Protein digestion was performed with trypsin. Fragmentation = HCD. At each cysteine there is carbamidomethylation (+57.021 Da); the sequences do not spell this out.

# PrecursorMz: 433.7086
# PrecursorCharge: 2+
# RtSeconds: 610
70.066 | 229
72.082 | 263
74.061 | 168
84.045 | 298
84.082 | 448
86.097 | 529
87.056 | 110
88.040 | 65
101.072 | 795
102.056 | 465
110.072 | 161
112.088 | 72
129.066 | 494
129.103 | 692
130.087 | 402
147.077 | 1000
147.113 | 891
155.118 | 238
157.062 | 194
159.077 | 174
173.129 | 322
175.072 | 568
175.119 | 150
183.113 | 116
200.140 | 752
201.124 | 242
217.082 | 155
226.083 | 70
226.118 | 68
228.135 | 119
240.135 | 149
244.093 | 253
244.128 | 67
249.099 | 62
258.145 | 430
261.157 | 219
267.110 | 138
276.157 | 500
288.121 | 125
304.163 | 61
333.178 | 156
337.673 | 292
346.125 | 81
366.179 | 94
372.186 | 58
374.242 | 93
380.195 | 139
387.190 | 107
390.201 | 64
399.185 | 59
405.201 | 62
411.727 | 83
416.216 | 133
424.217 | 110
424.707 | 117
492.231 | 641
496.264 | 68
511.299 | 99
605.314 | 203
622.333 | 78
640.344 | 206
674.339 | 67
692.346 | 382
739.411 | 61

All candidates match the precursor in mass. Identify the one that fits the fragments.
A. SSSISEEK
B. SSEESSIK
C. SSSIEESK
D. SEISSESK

Answer: A

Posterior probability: 0.99
Ion assignments: imm E-H2O 84.045; imm K-NH3 84.082; imm L/I 86.097; imm E 102.056; y1-H2O 129.103; y1-NH3 130.087; a2 147.077; y1 147.113; b2-H2O 157.062; internal SI-CO 173.129; b2 175.072; internal SI-H2O 183.113; internal SI 201.124; internal SE 217.082; b3-H2O 244.093; y2-H2O 258.145; y2 276.157; y6-H2O++ 337.673; internal SEE 346.125; y3-H2O 387.190; y3 405.201; p-H2O++ 424.707; y4 492.231; y5 605.314; y6-H2O 674.339; y6 692.346